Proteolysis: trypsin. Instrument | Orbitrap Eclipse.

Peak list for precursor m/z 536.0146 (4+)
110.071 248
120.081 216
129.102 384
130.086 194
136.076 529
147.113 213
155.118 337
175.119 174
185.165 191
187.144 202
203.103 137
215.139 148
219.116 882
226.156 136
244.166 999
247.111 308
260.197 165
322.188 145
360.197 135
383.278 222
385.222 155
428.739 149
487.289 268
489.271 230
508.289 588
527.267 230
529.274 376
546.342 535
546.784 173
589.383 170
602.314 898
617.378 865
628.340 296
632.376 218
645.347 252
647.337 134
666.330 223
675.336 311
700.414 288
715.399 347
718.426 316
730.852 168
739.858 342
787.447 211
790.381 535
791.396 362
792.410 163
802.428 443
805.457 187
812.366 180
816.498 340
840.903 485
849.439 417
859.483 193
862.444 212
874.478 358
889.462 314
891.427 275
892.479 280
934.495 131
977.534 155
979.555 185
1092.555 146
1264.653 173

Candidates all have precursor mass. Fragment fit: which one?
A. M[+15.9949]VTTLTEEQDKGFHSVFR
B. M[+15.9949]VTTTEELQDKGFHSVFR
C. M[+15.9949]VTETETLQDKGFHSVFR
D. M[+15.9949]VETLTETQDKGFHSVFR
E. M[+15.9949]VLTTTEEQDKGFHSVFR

Answer: E, M[+15.9949]VLTTTEEQDKGFHSVFR.

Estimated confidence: 99%
Annotated peaks:
y(1) 175.119
y(2) 322.188
y(4) 508.289
y(5) 645.347
y(6) 792.410
y(7) 849.439
y(8) 977.534
y(8)²⁺ 489.271
y(9) 1092.555
y(9)²⁺ 546.784
y(11)²⁺ 675.336
y(12)²⁺ 739.858
y(13)²⁺ 790.381
y(14)²⁺ 840.903
y(15)²⁺ 891.427
b(2) 247.111
b(3) 360.197
y(11)-H2O²⁺ 666.330
y(12)-H2O²⁺ 730.852
a(2) 219.116
imm H 110.071
imm F 120.081